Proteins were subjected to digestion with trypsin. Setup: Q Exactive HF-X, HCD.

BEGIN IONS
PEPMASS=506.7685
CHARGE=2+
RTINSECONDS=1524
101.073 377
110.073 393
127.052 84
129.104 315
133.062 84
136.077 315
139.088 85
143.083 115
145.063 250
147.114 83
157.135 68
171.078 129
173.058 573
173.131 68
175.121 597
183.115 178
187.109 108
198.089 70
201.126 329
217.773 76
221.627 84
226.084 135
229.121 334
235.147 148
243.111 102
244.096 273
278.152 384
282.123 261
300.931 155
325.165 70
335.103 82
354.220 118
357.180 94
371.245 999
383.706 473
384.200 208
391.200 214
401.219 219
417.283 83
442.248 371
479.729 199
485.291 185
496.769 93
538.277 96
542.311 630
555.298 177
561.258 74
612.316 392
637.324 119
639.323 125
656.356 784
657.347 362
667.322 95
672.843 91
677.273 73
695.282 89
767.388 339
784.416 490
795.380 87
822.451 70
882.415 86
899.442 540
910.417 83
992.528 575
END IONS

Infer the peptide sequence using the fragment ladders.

The 2+ precursor ion, m/z 506.7685, has neutral mass 1011.522 Da.

y fragments, read from the C-terminus, starting with one water and one proton (19.018):
y1 175.121: +156.103 = R
y3 371.245: +196.124 = possibly P + V
y4 485.291: +114.046 = N
y5 542.311: +57.020 = G
y6 656.356: +114.045 = N
y7 784.416: +128.060 = Q
y8 899.442: +115.026 = D
Last y -> MH+ (whole peptide): 113.09 = L/I

b ions read from the N-terminal end; the starting point is a proton (1.007):
b2 229.121: +228.114 = possibly D + L/I, or E + V
b3 357.180: +128.059 = Q

From these steps alone: LDQNGN<gap 196.124>R. L = Leu or Ile.

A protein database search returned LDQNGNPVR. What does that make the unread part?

196.124 Da is PV, whose residues add up to 196.121.
The peptide's calculated mass is 1011.510 Da.

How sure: 99%
Peak labels:
175.121 → y1
371.245 → y3
485.291 → y4
542.311 → y5
656.356 → y6
784.416 → y7
899.442 → y8
229.121 → b2
357.180 → b3
354.220 → y3-17
639.323 → y6-17
767.388 → y7-17
384.200 → y7-17^2
882.415 → y8-17
201.126 → a2
101.073 → imm. Q